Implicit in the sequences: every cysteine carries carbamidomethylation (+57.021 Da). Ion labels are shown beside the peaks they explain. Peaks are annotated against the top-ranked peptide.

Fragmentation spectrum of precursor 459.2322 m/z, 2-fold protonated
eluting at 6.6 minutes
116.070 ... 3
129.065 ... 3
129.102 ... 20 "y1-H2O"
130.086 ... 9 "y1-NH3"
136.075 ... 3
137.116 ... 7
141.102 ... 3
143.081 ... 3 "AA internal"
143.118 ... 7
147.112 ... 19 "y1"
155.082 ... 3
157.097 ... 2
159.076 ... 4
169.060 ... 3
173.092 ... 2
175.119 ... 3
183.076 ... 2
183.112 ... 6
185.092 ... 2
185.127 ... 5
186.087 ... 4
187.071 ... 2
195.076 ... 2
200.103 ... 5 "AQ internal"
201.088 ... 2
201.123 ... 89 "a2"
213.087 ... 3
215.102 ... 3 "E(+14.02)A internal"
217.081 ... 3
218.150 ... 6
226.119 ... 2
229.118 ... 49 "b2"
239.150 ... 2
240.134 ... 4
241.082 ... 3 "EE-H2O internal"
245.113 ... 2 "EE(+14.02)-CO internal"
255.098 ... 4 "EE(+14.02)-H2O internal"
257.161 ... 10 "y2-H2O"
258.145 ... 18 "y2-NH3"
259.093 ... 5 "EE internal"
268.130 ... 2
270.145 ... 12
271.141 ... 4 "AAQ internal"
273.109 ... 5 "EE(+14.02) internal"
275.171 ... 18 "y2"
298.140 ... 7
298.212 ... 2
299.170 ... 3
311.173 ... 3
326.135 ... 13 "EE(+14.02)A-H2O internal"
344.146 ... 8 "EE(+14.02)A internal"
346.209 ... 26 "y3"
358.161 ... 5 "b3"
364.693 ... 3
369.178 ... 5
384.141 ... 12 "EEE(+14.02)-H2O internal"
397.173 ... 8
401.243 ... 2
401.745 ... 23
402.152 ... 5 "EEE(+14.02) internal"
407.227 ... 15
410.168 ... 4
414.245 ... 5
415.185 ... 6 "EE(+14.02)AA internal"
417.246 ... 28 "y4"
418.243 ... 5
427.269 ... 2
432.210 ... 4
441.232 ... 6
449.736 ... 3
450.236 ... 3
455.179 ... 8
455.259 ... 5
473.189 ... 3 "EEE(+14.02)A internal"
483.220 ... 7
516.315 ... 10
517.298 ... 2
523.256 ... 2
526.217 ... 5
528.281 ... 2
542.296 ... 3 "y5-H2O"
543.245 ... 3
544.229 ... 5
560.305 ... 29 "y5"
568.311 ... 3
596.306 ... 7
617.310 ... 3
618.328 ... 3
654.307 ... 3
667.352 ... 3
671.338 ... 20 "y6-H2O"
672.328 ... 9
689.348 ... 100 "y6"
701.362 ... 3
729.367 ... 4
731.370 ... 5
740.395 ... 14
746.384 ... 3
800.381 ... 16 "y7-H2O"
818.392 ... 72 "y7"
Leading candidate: VEEE(+14.02)AAQK 0.90
Chemical formula: C38H64N10O16
Precursor mass error: -0.4 ppm
Backbone bonds with an ion: 7 of 7
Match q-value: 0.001
Measured neutral mass: 916.450 Da
Residues the ladder does not order: none

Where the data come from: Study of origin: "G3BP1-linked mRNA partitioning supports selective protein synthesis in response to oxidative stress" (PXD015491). The biological source of the sample is Homo sapiens. Experimental condition: strain: PC-3; material: cells; extract: streptavidin pull-down of APEX-biotinylated proteins; silac mix: light empty-vector APEX control and heavy APEX-G3BP1. Protease used: trypsin. MS instrument: Orbitrap Fusion Lumos | fragmentation: HCD.